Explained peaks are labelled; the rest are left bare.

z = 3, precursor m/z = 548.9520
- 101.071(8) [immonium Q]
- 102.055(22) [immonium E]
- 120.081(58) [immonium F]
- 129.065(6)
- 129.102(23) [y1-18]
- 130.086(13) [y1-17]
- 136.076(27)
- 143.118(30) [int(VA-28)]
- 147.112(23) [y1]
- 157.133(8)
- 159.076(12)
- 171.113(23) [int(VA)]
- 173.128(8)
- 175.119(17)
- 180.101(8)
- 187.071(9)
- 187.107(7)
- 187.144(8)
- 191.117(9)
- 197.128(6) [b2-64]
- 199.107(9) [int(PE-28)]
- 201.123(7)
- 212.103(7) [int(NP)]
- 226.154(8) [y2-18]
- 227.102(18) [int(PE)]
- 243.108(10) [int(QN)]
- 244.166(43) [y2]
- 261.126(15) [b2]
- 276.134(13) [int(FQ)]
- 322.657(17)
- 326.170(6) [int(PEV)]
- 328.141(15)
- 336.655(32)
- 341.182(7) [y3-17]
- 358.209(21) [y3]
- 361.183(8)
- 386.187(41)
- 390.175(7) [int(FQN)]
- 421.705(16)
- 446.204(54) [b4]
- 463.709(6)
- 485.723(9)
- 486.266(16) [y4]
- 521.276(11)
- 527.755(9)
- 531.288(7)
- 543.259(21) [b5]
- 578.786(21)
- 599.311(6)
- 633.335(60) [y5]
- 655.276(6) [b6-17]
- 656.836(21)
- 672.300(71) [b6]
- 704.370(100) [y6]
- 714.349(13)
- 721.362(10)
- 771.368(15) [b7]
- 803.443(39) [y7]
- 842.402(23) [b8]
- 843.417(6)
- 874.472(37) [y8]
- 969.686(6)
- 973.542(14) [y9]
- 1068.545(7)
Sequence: IM[Oxidation]ANPEVAVAFQNPK
Confidence: 0.99
Competing matches: none
Calculated monoisotopic mass: 1643.8341 Da
Precursor mass error: +0.0 ppm
Precursor neutral mass: 1643.834 Da
Order taken from the database: I1-M2, A3-N4

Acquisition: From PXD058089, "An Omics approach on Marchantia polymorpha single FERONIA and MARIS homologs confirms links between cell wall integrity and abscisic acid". The specimen is from Marchantia polymorpha. Recorded for this sample: run type: fraction series; material: thallus with rhizoids; pooled conditions: Tak-1, Tak-2, Mpfer-1, Mpmri-1; extract: strong cation exchange fractionation; fraction: SCX fraction 5. Proteolytic enzyme: trypsin. For these measurements the instrument was Q Exactive Plus and fragmentation was done by HCD.